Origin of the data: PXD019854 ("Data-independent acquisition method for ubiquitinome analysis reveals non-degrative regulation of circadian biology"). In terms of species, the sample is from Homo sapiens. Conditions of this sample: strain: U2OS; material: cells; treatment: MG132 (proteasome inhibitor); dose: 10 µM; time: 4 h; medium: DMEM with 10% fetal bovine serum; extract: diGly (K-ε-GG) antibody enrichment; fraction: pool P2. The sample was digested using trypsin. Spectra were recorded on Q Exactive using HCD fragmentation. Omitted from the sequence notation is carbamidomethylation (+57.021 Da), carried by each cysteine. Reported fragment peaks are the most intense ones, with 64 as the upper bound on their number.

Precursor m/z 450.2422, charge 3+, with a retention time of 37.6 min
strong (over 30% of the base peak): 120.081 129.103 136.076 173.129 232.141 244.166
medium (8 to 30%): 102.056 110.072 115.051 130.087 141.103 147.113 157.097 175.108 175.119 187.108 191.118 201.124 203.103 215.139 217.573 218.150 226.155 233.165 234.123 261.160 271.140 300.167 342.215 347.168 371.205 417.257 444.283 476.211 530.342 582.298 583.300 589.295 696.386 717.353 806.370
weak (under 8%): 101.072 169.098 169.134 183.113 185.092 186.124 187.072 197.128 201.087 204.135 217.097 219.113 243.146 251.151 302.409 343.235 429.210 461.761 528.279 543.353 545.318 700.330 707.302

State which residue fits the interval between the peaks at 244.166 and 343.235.
Taking the difference yields 99.069, in agreement with valine (V), residue mass 99.068.

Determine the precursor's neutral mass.
Applying (m/z − 1.00728) × 3 yields 1347.705 Da.

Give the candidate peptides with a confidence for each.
{"VK[GG]GEYDVTVPK": "99%"}

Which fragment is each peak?
102.056 E immonium, 129.103 y1-H2O, 130.087 y1-NH3, 136.076 Y immonium, 147.113 y1, 191.118 b3-H2O^2, 226.155 y2-H2O, 244.166 y2, 342.215 b2, 343.235 y3, 429.210 internal K[GG]GE, 444.283 y4, 528.279 b4, 543.353 y5, 806.370 b6

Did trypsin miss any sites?
The peptide contains none.

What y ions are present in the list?
y1, y2, y3, y4 and y5.

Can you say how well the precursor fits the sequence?
By calculation the m/z is 450.2418, which means an error of +1.0 ppm.